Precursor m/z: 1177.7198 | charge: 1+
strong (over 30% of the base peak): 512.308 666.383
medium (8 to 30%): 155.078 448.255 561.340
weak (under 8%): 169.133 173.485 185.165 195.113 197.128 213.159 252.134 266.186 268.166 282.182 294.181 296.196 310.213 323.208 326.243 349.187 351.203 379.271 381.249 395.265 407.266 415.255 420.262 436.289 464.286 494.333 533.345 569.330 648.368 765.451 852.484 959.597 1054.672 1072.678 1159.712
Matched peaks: 415.26: y4, 512.31: y5, 569.33: y6, 666.38: y7, 765.45: y8, 852.48: y9, 213.16: b2, 326.24: b3, 959.60: b10, 1072.68: b11, 648.37: y7-H2O, 1054.67: b11-H2O, 185.17: a2, 1159.71: prec-H2O, 169.13: internal VP-CO, 195.11: internal PP, 197.13: internal VP, 252.13: internal PGP, 294.18: internal PPV, 310.21: internal PVL, 349.19: internal PGPP, 351.20: internal VPGP, 407.27: internal PPVL, 448.26: internal PGPPV, 561.34: internal PGPPVL
Match: VLLSVPGPPVLS (high)
Formula: C56H96N12O15
Explained intensity: 83%
Bonds covered: 9 of 11
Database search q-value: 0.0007
Protein: Fibroblast growth factor receptor 4 (FGFR4, P22455)
Taxon: Homo sapiens
Measured neutral mass: 1176.713 Da
Residues the ladder does not order: V1-L2, P9-V10

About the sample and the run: Taxon: Homo sapiens. Sample conditions: run type: fraction series; strain: SK-N-MC expressing HLA-A*02:01; material: cells; health: Ewing sarcoma; treatment: untreated; extract: HLA class I peptides (bb7.2 immunoprecipitation); fraction: 8. The experiment did not involve protease digestion of the sample. Instrument: Orbitrap Fusion.